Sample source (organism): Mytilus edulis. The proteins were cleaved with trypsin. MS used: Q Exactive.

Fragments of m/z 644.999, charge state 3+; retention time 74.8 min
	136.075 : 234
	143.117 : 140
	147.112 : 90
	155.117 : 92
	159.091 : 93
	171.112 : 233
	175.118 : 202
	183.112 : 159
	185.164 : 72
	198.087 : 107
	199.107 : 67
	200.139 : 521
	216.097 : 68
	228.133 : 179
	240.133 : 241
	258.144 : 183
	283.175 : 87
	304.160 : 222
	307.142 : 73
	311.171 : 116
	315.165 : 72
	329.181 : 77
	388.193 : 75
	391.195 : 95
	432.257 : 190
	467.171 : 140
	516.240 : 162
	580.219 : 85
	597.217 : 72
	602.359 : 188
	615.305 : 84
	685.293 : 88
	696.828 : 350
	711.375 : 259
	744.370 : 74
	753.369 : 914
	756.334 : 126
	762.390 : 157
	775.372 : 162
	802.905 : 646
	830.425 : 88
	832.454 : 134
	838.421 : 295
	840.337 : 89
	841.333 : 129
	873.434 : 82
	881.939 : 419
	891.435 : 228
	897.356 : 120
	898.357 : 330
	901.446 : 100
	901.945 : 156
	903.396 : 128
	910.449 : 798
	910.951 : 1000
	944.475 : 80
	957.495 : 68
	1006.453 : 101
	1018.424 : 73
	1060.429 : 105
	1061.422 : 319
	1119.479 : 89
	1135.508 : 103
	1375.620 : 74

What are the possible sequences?
LGSAVITREDEC(cam)GLSLGR, 99%

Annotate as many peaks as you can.
143.12 a2, 171.11 b2, 175.12 y1, 198.09 internal GSA-18, 216.10 internal GSA, 240.13 b3-18, 258.14 b3, 311.17 b4-18, 315.17 internal GSAV, 329.18 b4, 432.26 y4, 602.36 y6, 696.83 y12^2, 753.37 y13^2, 762.39 y7, 802.91 y14^2, 838.42 y15^2, 881.94 y16^2, 891.44 y8, 901.45 y17-18^2, 901.95 y17-17^2, 910.45 y17^2, 910.95 y17^2 iso1, 1006.45 y9, 1135.51 y10, 1375.62 y12-17
Probable co-eluting peptide: NLYGPFEC(cam)C(cam)K (2+), giving 147.11 y1, 228.13 b2, 307.14 y2, 391.20 b3, 467.17 y3, 840.34 y6, 897.36 y7